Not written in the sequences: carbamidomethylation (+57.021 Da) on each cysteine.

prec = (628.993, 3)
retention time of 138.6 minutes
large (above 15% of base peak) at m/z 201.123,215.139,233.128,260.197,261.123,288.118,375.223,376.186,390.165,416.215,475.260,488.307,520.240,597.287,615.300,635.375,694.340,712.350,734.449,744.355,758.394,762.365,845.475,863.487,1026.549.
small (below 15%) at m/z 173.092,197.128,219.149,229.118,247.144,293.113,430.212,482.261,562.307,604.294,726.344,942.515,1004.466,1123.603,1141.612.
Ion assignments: 260.197 = y2, 375.223 = y3, 488.307 = y4, 635.375 = y5, 734.449 = y6, 863.487 = y7, 1026.549 = y8, 1123.603 = y9, 562.307 = y9^2, 615.300 = b5, 762.365 = b6, 430.212 = b7^2, 845.475 = y7-H2O, 482.261 = b4-H2O, 597.287 = b5-H2O, 744.355 = b6-H2O, 1004.466 = b8-H2O, 215.139 = a2, 201.123 = int(EV-CO), 219.149 = int(VF-CO), 229.118 = int(EV), 233.128 = int(PY-CO), 247.144 = int(VF), 261.123 = int(PY), 293.113 = int(YE), 376.186 = int(EVF), 390.165 = int(PYE), 520.240 = int(KEDF)
Top candidate: ELKEDFPYEVFLDLK - 99%
Molecular formula: C90H133N17O27 | Matched intensity: 86% | Bonds covered: 9 of 14 | From protein: Orotidine 5'-phosphate decarboxylase (pyrF, O67520) | Residues: 50-64 | Order taken from the database: E1-D5, L14-K15
Likely interfering peptide: TADVAGDGTTTATVLAQAIFHEGLR, 4+, precursor 629.58. Ions: 173.092 = b2, 288.118 = b3, 758.394 = y6, 942.515 = y8, 1141.612 = y10

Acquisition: Source species: Aquifex aeolicus. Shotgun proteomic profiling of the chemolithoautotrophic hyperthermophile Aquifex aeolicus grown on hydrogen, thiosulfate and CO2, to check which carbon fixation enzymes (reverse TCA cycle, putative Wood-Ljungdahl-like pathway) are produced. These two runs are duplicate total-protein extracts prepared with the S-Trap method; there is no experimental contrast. Experimental condition: strain: VF5; material: cells; medium: SME mineral medium with thiosulfate under H2/CO2; time: late exponential phase; extract: total protein extract (5% SDS), S-Trap digestion. Proteins were cut into peptides with trypsin. Spectra were recorded on Q Exactive using HCD fragmentation.